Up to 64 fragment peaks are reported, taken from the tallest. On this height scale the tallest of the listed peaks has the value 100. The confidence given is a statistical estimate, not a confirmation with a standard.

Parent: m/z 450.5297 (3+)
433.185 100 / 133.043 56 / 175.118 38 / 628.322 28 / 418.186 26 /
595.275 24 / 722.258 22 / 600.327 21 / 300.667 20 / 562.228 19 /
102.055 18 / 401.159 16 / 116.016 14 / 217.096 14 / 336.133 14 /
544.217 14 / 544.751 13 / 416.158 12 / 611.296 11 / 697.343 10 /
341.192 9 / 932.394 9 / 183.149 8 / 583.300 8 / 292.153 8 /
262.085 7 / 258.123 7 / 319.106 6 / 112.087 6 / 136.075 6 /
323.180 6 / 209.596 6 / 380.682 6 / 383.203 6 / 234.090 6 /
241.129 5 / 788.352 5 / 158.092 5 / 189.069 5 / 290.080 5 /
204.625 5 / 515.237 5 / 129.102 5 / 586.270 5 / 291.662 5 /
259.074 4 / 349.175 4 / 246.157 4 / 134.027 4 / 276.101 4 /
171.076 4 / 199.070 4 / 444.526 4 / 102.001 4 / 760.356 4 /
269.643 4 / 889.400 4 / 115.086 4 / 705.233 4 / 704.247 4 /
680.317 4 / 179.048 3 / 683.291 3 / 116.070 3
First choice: no reliable match
Observed mass: 1348.567 Da

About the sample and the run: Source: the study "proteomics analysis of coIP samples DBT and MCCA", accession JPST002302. Sample: Mus musculus. Recorded for this sample: treatment: anti-MCCA antibody pull-down. The peptides result from digestion with trypsin. Mass spectrometer: Q Exactive. Fragmentation method: HCD.